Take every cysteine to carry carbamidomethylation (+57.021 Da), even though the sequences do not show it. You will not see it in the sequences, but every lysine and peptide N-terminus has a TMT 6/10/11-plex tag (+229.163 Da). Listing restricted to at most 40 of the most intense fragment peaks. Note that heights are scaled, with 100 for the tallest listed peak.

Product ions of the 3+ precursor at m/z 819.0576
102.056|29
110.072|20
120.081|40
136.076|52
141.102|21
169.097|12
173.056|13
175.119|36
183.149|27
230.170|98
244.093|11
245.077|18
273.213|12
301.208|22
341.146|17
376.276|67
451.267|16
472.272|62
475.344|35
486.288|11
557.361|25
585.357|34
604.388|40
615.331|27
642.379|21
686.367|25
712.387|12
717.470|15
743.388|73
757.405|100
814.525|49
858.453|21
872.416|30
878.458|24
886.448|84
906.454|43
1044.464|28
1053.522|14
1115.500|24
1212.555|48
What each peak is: y1 +R (175.119), y3 +LY (451.267), y6 +EYE (872.416), y8 +GD (1044.464), y9 +A (1115.500), y10 +P (1212.555), b1 +A (301.208), b4 +GGG (472.272), b5 +I (585.357), b6 +G (642.379), b7 +D (757.405), b8 +E (886.448), a1 (273.213), a5 (557.361), a8 (858.453), internal PA-28 (141.102), internal PA (169.097), internal GD (173.056), internal AGD (244.093), internal DE (245.077), internal DPAG (341.146), E immonium (102.056), Y immonium (136.076), whole tag (230.170)
Top hit: AGGGIGDEIEDPAGDEYELYR
How sure: 50%
Also possible: AGGGIGDEIEDPAGDEYEIYR (confidence 50%)
These differ only by I and L, which have the same mass.
Precursor neutral mass: 2454.151 Da

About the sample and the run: Sample organism: Mus musculus. Conditions of this sample: material: skeletal muscle. Proteins were cut into peptides with trypsin. Instrument = Q Exactive HF.